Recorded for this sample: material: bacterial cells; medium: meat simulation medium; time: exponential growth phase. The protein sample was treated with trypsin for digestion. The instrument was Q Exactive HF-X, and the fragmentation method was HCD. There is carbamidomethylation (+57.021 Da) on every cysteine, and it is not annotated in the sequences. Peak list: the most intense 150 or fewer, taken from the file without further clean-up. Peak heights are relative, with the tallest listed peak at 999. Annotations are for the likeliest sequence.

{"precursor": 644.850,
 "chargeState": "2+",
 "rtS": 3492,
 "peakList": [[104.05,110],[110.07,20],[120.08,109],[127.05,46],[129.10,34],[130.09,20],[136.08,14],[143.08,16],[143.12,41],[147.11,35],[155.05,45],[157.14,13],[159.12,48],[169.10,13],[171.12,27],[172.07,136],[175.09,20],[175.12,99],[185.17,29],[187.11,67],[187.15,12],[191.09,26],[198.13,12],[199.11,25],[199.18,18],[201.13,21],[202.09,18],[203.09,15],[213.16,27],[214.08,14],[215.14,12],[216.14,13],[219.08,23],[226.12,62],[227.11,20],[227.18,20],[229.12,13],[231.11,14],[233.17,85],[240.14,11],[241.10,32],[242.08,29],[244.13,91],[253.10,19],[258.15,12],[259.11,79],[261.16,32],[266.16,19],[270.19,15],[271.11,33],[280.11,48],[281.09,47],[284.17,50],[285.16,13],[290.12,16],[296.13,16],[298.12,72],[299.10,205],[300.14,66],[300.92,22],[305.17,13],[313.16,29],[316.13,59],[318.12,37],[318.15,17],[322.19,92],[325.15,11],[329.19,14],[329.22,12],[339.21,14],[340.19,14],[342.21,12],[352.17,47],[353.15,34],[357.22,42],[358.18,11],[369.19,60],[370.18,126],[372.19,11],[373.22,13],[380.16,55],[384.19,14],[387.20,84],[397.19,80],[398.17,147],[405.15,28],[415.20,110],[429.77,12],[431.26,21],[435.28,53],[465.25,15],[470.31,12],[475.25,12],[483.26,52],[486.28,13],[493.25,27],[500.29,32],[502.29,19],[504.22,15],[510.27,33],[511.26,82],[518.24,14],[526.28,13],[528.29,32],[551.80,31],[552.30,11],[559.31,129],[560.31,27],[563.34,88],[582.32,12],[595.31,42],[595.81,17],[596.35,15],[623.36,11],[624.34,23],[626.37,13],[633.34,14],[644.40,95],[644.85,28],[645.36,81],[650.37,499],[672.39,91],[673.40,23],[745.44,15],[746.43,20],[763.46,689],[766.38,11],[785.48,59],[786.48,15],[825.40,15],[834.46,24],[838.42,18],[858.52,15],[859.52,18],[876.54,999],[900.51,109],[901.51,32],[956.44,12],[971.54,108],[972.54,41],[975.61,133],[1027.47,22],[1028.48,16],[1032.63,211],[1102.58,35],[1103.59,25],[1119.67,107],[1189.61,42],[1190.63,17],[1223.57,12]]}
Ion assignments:
mz,ion
147.11,y1 +K
284.17,y2 +H
502.29,y4 +AF
559.31,y5 +G
672.39,y6 +L
785.48,y7 +L
900.51,y8 +D
971.54,y9 +A
486.28,y9^2+
1102.58,y10 +M
551.80,y10^2+
1189.61,y11 +S
595.31,y11^2+
187.11,b2 +VS
318.15,b3 +M
504.22,b5 +AD
129.10,y1-18
130.09,y1-17
266.16,y2-18
169.10,b2-18
300.14,b3-18
159.12,a2
644.85,prec^2+
104.05,M immonium
110.07,H immonium
120.08,F immonium
552.30,y10^2+ 13C
560.31,y5 13C
595.81,y11^2+ 13C
673.40,y6 13C
786.48,y7 13C
901.51,y8 13C
972.54,y9 13C
1103.59,y10 13C
1190.63,y11 13C
Proposed sequence: VSMADLLGAFHK
How sure: 99%
Modifications: none
Chemical formula: C58H93N15O16S
Calculated monoisotopic mass: 1287.6645 Da
Intensity explained: 19%
Cleavages seen: 10 of 11
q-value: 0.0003
Order not fixed by the main ion series: A9-F10